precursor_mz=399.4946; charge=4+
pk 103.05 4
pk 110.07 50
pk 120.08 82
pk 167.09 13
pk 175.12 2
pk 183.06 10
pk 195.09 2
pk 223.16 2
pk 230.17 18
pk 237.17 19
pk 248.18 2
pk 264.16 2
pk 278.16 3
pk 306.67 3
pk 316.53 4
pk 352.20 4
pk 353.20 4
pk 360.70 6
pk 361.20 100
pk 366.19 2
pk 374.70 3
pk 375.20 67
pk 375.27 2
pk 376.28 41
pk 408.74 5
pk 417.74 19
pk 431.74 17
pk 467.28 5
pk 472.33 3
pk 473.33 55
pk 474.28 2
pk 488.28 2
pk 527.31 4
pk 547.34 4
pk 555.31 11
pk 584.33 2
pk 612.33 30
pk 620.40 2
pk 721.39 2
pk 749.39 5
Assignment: (+229.16)-TSHGHLIFPK(+229.16) [0.90]
Backbone bonds with an ion: 7 of 9
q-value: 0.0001
Taxon: Homo sapiens
Neutral mass: 1593.949 Da
Residues the ladder does not order: T1-H3
Matched peaks:
imm. H 110.07
imm. F 120.08
int. HG-CO 167.09
int. HG 195.09
tag ion 230.17
y2²⁺ 237.17
b3²⁺ 278.16
b4²⁺ 306.67
b5-H2O²⁺ 366.19
b5²⁺ 375.20
y1 376.28
b6²⁺ 431.74
y2 473.33
b7²⁺ 488.28
a3 527.31
b3 555.31
a4 584.33
b4 612.33
y3 620.40
a5 721.39
b5 749.39

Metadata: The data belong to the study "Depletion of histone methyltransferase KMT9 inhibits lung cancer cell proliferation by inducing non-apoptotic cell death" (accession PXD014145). The origin of the sample is Homo sapiens. Recorded for this sample: strain: A549; material: cells; time: 3 days after transfection; medium: DMEM with 10% fetal calf serum; mixed conditions: siControl and siKMT9alpha knock-down, 4 replicates each. Digest: trypsin. Precursors were fragmented using HCD; instrument: Q Exactive.